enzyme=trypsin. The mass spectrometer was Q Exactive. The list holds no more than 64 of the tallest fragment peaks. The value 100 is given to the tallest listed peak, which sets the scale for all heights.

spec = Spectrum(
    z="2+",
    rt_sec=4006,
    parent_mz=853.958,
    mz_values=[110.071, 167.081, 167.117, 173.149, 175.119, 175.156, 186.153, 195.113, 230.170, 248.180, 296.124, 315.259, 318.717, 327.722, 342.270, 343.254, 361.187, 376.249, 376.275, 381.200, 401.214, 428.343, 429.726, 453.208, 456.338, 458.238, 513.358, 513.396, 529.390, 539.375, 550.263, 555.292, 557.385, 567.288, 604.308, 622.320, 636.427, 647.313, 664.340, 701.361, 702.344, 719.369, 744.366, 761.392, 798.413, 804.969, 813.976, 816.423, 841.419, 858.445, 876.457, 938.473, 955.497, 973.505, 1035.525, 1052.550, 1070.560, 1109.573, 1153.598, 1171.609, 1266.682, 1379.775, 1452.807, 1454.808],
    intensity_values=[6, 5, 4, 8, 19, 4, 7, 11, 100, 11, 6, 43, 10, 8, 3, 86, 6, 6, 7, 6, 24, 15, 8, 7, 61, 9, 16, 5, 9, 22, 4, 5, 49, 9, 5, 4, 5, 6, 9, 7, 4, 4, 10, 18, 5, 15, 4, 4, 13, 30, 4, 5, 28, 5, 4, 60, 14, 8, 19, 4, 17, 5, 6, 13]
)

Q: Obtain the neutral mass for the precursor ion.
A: Subtract 1.00728 from the m/z and multiply the result by 2: 1705.901 Da.

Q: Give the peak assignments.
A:
y1 175.12
y3 401.21
b1 343.25
b2 456.34
b3 557.39
y5-H3PO4 567.29
y6-H3PO4 664.34
y7-H3PO4 761.39
y7-H3PO4++ 381.20
y8-H3PO4 858.45
y8-H3PO4++ 429.73
y9-H3PO4 955.50
y10-H3PO4 1052.55
y11-H3PO4 1153.60
y12-H3PO4 1266.68
b3-H2O 539.38
b4-H2O 636.43
a1 315.26
a2 428.34
a3 529.39
prec-H3PO4++ 804.97
int. PP-CO 167.12
int. PP 195.11
intact tag 230.17

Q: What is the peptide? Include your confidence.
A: (tmt)-LITPPPPPPS(ph)PER (confident)